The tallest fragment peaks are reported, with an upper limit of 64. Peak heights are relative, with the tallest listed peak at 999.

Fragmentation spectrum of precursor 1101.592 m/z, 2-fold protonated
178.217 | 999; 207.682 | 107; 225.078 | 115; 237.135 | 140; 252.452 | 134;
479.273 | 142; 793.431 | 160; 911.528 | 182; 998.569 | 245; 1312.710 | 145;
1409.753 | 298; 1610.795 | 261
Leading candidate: VHK[GG]ISNPWQSPSGTLPALR
P(correct): 0.90
Chemical formula: C98H156N30O28
Bonds covered: 6 of 18
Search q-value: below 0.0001
Protein: Metaxin-1 (MTX1, Q13505)
Organism: Homo sapiens
Observed mass: 2201.169 Da
Peak identities: 1409.75 [y13], 998.57 [y10], 911.53 [y9], 793.43 [b6], 1312.71 [y12], 479.27 [b3], 237.14 [b2]

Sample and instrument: The sample analysed here came from Homo sapiens. The proteins had been digested by trypsin. Instrument used: Orbitrap Fusion Lumos. Fragmentation used: HCD.